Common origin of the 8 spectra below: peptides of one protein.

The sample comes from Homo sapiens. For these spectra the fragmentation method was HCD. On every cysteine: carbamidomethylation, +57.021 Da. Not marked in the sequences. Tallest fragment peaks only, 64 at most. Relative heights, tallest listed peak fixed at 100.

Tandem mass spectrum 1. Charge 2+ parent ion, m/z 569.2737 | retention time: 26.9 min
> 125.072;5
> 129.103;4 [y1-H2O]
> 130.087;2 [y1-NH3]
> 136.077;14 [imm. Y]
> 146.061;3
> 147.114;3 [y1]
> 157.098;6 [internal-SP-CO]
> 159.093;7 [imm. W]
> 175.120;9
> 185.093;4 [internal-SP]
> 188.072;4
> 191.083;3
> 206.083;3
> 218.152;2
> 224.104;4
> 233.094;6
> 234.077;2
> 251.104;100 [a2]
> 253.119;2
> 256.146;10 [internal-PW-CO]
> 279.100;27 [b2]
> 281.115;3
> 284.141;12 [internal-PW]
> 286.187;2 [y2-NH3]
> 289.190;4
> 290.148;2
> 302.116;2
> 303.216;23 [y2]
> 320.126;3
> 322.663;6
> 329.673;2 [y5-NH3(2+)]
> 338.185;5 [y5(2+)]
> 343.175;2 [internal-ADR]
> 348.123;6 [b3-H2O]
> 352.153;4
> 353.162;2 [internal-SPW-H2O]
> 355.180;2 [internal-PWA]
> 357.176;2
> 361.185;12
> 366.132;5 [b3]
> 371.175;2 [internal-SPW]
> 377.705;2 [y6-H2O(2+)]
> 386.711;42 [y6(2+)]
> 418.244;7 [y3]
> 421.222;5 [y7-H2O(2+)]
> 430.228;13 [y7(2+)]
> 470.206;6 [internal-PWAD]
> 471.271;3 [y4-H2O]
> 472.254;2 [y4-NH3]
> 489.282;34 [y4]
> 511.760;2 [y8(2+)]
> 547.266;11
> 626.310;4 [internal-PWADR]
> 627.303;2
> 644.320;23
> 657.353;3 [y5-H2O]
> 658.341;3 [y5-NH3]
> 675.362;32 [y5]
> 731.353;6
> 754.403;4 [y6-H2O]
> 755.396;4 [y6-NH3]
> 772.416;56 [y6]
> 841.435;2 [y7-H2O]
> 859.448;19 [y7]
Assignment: DYSPWADRK - 99%

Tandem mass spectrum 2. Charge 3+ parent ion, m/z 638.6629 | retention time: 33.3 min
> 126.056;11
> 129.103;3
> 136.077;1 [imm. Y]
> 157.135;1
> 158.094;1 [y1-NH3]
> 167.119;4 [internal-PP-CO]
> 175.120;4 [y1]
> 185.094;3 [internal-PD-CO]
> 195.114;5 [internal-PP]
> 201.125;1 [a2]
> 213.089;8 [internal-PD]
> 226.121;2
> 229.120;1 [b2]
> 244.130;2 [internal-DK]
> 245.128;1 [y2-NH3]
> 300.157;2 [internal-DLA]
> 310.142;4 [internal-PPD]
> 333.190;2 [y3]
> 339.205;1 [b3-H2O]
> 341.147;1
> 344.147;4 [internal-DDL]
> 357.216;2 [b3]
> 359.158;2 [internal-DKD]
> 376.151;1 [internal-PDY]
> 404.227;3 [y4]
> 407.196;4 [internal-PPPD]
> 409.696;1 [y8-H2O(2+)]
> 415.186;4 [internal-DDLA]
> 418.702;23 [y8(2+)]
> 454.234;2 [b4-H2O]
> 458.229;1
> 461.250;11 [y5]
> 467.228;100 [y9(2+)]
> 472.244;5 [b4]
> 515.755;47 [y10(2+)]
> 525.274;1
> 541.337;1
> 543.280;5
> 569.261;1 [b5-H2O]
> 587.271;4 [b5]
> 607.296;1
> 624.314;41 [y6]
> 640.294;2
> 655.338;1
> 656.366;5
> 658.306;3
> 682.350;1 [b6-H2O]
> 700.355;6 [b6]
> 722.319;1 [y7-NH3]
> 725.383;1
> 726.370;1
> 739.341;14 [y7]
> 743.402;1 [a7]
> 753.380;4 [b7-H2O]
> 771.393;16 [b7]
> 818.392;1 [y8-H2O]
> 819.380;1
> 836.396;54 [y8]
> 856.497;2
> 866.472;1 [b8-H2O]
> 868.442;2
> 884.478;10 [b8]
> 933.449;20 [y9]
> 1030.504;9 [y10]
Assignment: LDKDDLAIPPPDYGAASR - 99%

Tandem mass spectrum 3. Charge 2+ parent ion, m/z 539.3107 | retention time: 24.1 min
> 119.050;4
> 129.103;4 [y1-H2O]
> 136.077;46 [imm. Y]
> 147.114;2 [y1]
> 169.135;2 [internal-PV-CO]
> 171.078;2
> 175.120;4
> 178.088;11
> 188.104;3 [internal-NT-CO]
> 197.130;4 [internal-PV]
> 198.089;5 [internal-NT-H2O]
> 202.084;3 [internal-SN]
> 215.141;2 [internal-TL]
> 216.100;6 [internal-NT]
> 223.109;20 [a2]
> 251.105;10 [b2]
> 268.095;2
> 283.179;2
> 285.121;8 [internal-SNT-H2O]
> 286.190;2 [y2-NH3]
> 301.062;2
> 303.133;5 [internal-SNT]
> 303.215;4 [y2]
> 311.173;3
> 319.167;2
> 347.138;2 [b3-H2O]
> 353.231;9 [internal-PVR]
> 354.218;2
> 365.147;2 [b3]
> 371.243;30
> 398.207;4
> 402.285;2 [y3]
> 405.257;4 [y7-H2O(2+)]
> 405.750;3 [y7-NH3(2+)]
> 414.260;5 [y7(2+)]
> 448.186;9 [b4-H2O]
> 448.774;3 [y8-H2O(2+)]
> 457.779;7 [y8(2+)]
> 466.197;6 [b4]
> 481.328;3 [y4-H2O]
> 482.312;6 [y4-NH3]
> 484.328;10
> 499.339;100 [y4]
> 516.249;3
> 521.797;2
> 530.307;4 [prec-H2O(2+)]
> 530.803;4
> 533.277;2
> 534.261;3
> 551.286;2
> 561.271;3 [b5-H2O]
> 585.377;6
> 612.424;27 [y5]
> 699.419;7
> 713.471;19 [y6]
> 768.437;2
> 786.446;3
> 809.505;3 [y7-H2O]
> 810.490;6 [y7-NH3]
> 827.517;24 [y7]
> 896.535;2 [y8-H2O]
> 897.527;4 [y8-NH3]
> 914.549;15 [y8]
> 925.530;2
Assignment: YSNTLPVRK - 99%

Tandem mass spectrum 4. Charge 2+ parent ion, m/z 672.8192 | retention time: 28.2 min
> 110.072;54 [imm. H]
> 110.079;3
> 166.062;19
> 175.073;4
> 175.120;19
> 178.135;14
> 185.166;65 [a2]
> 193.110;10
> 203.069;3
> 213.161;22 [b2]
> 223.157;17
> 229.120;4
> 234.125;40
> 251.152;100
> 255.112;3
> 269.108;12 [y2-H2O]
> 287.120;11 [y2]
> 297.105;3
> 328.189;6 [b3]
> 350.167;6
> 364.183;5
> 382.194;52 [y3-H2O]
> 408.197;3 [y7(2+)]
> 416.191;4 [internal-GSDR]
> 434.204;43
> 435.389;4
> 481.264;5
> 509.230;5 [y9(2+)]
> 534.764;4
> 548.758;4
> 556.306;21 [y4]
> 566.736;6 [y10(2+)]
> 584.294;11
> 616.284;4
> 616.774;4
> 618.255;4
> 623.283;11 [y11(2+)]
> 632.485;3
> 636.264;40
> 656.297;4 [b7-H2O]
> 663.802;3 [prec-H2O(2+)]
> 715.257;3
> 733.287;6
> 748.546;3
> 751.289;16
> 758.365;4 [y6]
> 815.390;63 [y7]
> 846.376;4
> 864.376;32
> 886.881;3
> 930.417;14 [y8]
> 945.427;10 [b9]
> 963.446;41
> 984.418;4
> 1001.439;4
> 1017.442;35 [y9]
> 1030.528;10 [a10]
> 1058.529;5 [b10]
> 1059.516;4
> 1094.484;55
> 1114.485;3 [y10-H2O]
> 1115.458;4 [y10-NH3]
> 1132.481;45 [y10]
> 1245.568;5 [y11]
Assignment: VLDSDGSDRLHM - 99%

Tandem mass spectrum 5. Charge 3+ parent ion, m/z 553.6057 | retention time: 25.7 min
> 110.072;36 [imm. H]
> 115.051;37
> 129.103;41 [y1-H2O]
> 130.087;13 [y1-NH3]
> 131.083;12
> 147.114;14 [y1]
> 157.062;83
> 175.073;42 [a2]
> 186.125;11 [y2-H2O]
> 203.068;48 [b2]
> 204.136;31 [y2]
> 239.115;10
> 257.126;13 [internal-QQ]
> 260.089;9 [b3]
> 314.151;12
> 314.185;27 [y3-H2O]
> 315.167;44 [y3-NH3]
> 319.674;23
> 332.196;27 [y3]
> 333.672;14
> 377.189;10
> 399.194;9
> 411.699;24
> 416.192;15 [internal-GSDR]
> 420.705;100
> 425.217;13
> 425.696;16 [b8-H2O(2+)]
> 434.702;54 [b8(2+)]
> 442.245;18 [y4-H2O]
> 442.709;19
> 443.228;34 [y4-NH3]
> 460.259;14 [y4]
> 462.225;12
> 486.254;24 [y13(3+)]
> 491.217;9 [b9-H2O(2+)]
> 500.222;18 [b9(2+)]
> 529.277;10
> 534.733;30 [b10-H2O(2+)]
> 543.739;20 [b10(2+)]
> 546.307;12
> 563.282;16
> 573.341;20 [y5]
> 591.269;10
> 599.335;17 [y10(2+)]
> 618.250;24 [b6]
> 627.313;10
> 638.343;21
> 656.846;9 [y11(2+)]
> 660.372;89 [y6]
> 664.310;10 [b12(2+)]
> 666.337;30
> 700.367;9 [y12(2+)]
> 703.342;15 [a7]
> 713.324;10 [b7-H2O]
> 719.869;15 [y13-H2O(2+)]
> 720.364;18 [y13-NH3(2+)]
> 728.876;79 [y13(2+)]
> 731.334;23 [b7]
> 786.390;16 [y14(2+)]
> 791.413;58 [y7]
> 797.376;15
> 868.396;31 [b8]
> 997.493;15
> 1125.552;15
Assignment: SDGSDRLHMSLQQGK - 99%

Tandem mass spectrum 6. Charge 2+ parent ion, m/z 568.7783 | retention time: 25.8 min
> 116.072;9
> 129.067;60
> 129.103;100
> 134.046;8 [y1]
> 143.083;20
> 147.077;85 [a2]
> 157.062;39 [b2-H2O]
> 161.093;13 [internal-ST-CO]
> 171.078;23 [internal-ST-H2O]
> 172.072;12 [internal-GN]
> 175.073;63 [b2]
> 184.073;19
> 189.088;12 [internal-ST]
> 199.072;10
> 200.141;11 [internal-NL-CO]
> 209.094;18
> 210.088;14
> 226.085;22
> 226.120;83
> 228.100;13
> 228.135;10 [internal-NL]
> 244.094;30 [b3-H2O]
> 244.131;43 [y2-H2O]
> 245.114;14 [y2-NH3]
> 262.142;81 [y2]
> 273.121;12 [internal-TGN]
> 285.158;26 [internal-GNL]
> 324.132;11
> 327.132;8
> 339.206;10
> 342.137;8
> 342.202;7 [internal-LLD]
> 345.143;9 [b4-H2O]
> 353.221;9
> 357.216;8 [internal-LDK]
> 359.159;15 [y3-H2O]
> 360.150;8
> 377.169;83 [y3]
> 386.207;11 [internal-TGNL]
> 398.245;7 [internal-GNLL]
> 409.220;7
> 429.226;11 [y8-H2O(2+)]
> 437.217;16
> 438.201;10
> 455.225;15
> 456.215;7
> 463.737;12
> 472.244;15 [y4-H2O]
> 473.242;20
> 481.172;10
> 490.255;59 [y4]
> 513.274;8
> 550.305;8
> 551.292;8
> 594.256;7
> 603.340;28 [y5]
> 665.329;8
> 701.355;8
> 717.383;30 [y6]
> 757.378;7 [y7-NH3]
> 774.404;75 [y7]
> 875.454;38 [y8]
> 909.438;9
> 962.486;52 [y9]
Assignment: SSSTGNLLDKD - 99%

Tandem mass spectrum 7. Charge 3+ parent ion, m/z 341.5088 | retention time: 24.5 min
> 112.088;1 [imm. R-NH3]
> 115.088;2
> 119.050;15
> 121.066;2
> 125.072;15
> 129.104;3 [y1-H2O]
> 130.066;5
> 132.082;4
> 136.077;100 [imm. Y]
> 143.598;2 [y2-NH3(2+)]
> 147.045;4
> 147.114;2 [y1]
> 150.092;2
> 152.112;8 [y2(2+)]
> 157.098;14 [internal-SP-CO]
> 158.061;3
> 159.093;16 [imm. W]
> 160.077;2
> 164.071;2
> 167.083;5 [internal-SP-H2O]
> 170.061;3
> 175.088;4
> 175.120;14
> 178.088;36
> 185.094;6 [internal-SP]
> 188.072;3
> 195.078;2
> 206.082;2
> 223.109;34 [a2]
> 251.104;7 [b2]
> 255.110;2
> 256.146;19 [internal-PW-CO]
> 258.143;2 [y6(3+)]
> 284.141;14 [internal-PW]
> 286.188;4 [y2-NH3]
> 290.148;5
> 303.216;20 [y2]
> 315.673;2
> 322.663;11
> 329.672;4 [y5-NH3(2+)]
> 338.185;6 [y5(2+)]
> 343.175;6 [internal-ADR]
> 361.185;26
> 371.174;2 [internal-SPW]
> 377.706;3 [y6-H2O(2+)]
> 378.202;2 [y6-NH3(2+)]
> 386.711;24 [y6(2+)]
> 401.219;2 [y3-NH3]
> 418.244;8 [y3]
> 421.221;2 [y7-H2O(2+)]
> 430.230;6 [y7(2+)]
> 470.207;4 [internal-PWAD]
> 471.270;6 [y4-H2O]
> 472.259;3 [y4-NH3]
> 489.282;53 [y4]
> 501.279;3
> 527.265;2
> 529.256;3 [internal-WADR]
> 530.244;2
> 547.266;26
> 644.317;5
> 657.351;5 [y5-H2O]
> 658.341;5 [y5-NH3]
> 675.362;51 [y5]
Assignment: YSPWADRK - 99%

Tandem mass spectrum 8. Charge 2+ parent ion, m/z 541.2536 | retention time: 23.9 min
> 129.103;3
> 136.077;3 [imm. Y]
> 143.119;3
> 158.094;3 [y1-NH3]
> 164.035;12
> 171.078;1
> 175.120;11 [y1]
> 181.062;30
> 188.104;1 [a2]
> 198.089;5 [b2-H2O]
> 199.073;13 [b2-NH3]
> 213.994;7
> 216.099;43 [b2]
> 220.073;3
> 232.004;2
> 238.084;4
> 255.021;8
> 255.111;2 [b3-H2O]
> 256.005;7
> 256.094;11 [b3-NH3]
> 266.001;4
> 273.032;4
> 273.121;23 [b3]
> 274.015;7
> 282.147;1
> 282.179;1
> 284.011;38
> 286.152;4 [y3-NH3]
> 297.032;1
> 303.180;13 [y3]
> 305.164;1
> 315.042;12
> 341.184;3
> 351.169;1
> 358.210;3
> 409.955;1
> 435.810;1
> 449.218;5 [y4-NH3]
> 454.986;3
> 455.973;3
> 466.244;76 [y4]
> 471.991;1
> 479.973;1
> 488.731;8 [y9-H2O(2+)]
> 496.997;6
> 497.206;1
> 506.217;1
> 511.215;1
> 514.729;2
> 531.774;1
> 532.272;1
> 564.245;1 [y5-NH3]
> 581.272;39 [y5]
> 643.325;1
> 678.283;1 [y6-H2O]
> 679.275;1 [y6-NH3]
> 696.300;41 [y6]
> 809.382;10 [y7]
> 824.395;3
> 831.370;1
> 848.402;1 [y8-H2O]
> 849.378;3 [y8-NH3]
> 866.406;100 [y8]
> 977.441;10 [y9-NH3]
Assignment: SQGLDDYGAR - 99%

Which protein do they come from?
BAR/IMD domain-containing adapter protein 2 (BAIAP2, Q9UQB8).

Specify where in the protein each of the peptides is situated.
DYSPWADRK (309-317), YSPWADRK (310-317), YSNTLPVRK (337-345), VLDSDGSDRLHM (434-445), SDGSDRLHMSLQQGK (437-451), SSSTGNLLDKD (452-462), LDKDDLAIPPPDYGAASR (459-476), SQGLDDYGAR (499-508).

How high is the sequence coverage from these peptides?
71 of 552 residues covered (13%).